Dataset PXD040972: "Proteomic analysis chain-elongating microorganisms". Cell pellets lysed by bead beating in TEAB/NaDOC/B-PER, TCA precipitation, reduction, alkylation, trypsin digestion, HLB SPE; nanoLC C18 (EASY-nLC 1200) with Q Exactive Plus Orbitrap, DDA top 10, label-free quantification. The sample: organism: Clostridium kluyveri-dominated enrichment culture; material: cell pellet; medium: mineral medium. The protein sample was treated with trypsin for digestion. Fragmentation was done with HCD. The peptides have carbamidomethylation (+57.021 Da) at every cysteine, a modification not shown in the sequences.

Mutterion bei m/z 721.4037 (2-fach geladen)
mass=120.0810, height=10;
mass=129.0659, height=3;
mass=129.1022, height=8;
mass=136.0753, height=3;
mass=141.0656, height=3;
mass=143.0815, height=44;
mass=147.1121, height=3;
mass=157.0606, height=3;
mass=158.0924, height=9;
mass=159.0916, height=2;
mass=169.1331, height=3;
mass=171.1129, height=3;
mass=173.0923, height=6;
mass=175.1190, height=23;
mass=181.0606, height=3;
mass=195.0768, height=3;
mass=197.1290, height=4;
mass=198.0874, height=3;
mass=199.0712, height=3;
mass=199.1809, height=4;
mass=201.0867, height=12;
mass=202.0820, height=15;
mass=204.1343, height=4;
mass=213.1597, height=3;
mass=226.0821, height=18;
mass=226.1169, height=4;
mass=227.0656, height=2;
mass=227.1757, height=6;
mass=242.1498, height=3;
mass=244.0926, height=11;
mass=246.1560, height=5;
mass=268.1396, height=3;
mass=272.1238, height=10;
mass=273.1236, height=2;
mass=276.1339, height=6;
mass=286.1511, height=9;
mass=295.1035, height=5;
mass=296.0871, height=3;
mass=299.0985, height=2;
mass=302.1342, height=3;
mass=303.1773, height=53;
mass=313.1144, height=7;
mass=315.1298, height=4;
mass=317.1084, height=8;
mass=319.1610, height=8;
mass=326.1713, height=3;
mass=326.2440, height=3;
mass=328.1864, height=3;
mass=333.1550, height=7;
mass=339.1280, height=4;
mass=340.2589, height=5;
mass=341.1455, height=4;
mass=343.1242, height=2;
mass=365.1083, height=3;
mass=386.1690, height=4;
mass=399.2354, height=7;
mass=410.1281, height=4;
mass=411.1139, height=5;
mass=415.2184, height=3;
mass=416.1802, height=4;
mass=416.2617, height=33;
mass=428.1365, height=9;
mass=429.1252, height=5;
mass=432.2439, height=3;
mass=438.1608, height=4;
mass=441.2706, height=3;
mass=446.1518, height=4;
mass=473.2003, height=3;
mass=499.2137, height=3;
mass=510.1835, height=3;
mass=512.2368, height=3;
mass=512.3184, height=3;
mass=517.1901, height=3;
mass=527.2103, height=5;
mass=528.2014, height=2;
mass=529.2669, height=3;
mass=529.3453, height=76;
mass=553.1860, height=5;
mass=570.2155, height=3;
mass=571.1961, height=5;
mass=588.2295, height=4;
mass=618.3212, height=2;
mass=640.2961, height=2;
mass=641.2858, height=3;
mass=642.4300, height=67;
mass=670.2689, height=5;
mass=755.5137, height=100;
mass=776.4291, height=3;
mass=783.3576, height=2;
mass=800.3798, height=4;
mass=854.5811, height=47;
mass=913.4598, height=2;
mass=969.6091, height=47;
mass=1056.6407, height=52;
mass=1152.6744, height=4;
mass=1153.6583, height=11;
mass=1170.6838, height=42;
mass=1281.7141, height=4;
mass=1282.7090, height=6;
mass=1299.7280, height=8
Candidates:
- AAENSDVLILIGAR (prob. 0.99)
Molecular formula: C62H108N18O21; Error: -0.6 ppm; Bond coverage: 12 of 13; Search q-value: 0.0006; Measured neutral mass: 1440.793 Da; Order not shown by the fragments: none
Assigned peaks: y1 175.12; y2 246.16; y3 303.18; y4 416.26; y5 529.35; y6 642.43; y7 755.51; y8 854.58; y9 969.61; y10 1056.64; y11 1170.68; y12 1299.73; b2 143.08; b3 272.12; b4 386.17; b5 473.20; b6 588.23; b8 800.38; b9 913.46; y1-NH3 158.09; y3-NH3 286.15; y4-NH3 399.24; y5-NH3 512.32; y11-H2O 1152.67; y11-NH3 1153.66; y12-H2O 1281.71; y12-NH3 1282.71; b6-H2O 570.22; b6-NH3 571.20; b7-NH3 670.27; b8-NH3 783.36; int. GA 129.07; int. IG 171.11; int. AE-CO 173.09; int. LI-CO 199.18; int. AE 201.09; int. NS 202.08; int. VL 213.16; int. EN-H2O 226.08; int. LI 227.18; int. IGA 242.15; int. EN 244.09; int. NSD-H2O 299.10; int. SDV 302.13; int. AEN 315.13; int. NSD 317.11; int. VLI 326.24; int. DVL 328.19; int. LIL 340.26; int. SDVL 415.22; int. NSDV 416.18; int. DVLI 441.27; int. ENSD 446.15